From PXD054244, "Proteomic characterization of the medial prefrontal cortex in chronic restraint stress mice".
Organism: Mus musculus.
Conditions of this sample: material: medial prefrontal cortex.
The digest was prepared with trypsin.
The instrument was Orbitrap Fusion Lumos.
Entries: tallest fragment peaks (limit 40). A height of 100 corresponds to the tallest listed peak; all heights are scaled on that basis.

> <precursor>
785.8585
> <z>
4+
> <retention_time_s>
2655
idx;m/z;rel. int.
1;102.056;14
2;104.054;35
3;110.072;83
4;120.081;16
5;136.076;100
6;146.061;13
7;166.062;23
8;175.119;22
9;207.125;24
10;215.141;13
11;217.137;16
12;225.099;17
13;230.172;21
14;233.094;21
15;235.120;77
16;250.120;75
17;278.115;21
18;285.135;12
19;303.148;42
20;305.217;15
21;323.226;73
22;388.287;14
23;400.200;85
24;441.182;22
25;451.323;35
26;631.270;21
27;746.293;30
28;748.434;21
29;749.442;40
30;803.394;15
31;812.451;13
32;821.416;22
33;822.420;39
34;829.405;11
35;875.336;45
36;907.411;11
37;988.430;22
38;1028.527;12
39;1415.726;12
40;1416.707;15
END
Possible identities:
1. (tmtpro)-NYYESHLGSSYITDSMLEDC(cam)APHF	probable
PTMs: a TMTpro tag on the N-terminus and carbamidomethylation on C20; Molecular formula: C132[13C]7H199N31[15N]2O46S2; Calculated mass: 3139.3864 Da; Precursor mass error: +5.9 ppm; Matched intensity: 55%; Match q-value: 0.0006; Taxon: Mus musculus
Explained peaks: 303.148 is y_2 +HF; 400.200 is y_3 +P; 631.270 is y_5 +C(cam)A; 746.293 is y_6 +D; 875.336 is y_7 +E; 988.430 is y_8 +L; 803.394 is b_11++; 285.135 is y_2-H2O; 207.125 is int. PH-CO; 215.141 is int. IT; 225.099 is int. SH; 235.120 is int. PH; 102.056 is E immonium; 104.054 is M immonium; 110.072 is H immonium; 120.081 is F immonium; 136.076 is Y immonium; 305.217 is intact tag